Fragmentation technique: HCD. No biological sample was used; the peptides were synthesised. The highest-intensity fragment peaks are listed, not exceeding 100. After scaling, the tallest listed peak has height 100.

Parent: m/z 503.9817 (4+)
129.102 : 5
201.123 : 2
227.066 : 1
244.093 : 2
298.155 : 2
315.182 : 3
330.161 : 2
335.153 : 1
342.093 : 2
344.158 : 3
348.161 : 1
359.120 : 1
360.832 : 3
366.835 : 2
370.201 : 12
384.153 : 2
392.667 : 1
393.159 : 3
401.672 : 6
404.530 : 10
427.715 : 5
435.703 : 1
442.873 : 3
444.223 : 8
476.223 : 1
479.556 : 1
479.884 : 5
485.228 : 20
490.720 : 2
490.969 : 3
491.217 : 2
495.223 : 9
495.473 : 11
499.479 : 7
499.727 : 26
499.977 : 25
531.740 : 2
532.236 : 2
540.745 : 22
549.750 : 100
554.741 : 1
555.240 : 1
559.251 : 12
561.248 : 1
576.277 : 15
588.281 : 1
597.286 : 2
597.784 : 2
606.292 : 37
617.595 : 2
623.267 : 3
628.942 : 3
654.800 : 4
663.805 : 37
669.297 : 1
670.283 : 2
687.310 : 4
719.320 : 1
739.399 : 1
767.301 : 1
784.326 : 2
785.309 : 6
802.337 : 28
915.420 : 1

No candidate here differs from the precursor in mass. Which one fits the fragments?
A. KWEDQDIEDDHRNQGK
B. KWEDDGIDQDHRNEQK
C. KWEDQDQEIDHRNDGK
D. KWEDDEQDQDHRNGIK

A
How many b and y ions does each candidate match? 20 for A, 5 for B, 12 for C and 4 for D.

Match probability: 99%
Ions assigned: 739.40 = y6, 370.20 = y6^2, 427.72 = y7^2, 485.23 = y8^2, 549.75 = y9^2, 366.84 = y9^3, 606.29 = y10^2, 404.53 = y10^3, 663.81 = y11^2, 442.87 = y11^3, 628.94 = y15^3, 315.18 = b2, 444.22 = b3, 559.25 = b4, 687.31 = b5, 344.16 = b5^2, 802.34 = b6, 401.67 = b6^2, 915.42 = b7, 561.25 = b13^3, 129.10 = y1-18, 476.22 = y8-18^2, 540.75 = y9-18^2, 597.29 = y10-18^2, 597.78 = y10-17^2, 654.80 = y11-18^2, 719.32 = y12-17^2, 298.16 = b2-17, 669.30 = b5-18, 670.28 = b5-17, 335.15 = b5-18^2, 784.33 = b6-18, 785.31 = b6-17, 392.67 = b6-18^2, 393.16 = b6-17^2, 499.48 = p-18^4, 499.73 = p-17^4, 244.09 = int. DQ, 359.12 = int. DQD, 499.98 = p-17^4 M+1